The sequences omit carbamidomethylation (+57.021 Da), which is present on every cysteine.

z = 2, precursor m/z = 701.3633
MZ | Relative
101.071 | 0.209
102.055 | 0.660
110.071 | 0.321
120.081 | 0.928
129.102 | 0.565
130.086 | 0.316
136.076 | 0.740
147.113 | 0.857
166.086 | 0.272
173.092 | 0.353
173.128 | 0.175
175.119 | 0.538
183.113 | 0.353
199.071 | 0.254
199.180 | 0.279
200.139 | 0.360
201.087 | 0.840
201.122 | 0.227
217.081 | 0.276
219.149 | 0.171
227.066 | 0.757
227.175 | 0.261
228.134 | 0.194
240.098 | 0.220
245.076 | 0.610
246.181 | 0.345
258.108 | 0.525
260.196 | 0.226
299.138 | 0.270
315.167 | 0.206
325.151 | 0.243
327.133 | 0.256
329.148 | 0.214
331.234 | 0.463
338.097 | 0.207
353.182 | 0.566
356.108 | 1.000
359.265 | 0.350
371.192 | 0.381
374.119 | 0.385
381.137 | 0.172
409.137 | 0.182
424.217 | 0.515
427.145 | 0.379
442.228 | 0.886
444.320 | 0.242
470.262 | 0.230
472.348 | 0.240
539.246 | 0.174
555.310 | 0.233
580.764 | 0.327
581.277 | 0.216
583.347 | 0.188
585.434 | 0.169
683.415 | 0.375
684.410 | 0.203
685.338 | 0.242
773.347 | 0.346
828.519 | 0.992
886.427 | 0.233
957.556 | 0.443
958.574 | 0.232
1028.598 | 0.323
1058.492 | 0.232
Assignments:
147.113 → y1 +K
246.181 → y2 +V
359.265 → y3 +L
472.348 → y4 +L
585.434 → y5 +I
828.519 → y8 +GAD
957.556 → y9 +E
1028.598 → y10 +A
245.076 → b2 +ED
374.119 → b3 +E
129.102 → y1-18
130.086 → y1-17
227.066 → b2-18
356.108 → b3-18
427.145 → b4-18
102.055 → a1
217.081 → a2
240.098 → int AEG-18
258.108 → int AEG
Best candidate: EDEAEGADILLVK, 99%
Modifications: none; Formula: C60H100N14O24; Calculated mass: 1400.7035 Da; Matched intensity: 39%; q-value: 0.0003; Precursor neutral mass: 1400.712 Da; Order not shown by the fragments: E1-D2, G6-D8

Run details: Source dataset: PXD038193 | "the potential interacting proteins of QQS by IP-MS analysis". Species of origin: Arabidopsis thaliana. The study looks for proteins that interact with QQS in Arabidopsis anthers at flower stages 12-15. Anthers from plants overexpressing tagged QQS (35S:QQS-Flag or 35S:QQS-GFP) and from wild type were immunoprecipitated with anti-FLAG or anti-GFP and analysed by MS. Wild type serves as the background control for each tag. Conditions of this sample: material: anthers; time: flower stage 12-15; genotype: wild type; extract: anti-FLAG immunoprecipitation. The protein sample was treated with trypsin for digestion. The mass spectrometer used was LTQ, with HCD as the fragmentation method.